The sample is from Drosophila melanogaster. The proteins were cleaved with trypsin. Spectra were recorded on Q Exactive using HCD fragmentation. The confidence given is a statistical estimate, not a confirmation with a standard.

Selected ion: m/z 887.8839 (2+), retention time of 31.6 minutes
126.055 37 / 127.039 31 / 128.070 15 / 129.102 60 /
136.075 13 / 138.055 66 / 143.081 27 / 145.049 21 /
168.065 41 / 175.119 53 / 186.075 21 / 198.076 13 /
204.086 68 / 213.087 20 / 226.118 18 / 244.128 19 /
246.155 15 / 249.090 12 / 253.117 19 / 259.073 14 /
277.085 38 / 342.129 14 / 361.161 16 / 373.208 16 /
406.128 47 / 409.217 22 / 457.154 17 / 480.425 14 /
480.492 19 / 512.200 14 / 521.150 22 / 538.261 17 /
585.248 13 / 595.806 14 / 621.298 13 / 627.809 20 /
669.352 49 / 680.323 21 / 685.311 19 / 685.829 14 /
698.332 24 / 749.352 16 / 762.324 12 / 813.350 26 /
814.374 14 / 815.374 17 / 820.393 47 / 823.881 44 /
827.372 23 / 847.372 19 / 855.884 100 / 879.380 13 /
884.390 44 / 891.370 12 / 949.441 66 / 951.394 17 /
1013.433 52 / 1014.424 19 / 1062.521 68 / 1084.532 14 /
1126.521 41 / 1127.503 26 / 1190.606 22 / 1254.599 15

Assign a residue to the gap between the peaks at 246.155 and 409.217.
Taking the difference yields 163.062, in agreement with tyrosine (Y), residue mass 163.063.

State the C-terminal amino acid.
Arginine, written R.

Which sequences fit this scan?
{"M[+15.9949]EEDKLEAQM[+15.9949]EYAR": "high, 99%"}

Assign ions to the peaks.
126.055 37 n/a / 127.039 31 n/a / 128.070 15 n/a / 129.102 60 n/a /
136.075 13 imm(Y) / 138.055 66 n/a / 143.081 27 n/a / 145.049 21 n/a /
168.065 41 n/a / 175.119 53 y1 / 186.075 21 n/a / 198.076 13 n/a /
204.086 68 n/a / 213.087 20 b2-CH4SO / 226.118 18 n/a / 244.128 19 n/a /
246.155 15 y2 / 249.090 12 a2 / 253.117 19 n/a / 259.073 14 b2-H2O /
277.085 38 b2 / 342.129 14 b3-CH4SO / 361.161 16 n/a / 373.208 16 n/a /
406.128 47 b3 / 409.217 22 y3 / 457.154 17 b4-CH4SO / 480.425 14 n/a /
480.492 19 n/a / 512.200 14 n/a / 521.150 22 b4 / 538.261 17 y4 /
585.248 13 b5-CH4SO / 595.806 14 y10-CH4SO++ / 621.298 13 y5-CH4SO / 627.809 20 y10++ /
669.352 49 n/a / 680.323 21 n/a / 685.311 19 y11++ / 685.829 14 n/a /
698.332 24 b6-CH4SO / 749.352 16 y6-CH4SO / 762.324 12 b6 / 813.350 26 y6 /
814.374 14 y13++ / 815.374 17 n/a / 820.393 47 y7-CH4SO / 823.881 44 n/a /
827.372 23 b7-CH4SO / 847.372 19 n/a / 855.884 100 parent-CH4SO++ / 879.380 13 parent-NH3++ /
884.390 44 y7 / 891.370 12 b7 / 949.441 66 y8-CH4SO / 951.394 17 n/a /
1013.433 52 y8 / 1014.424 19 n/a / 1062.521 68 y9-CH4SO / 1084.532 14 n/a /
1126.521 41 y9 / 1127.503 26 n/a / 1190.606 22 y10-CH4SO / 1254.599 15 y10

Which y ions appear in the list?
y1, y2, y3, y4, y6, y7, y8, y9, y10, y11 and y13.

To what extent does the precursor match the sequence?
The theoretical m/z is 887.8848, which gives an error of -1.0 ppm.

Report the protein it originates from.
Protein no-on-transient A (nonA, Q04047), residues 520 to 533 (not unique: other genes encoding it, 2).

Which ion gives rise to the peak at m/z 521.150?
That peak, m/z 521.150, is b4: the first 4 residues (MEED), charge 1+.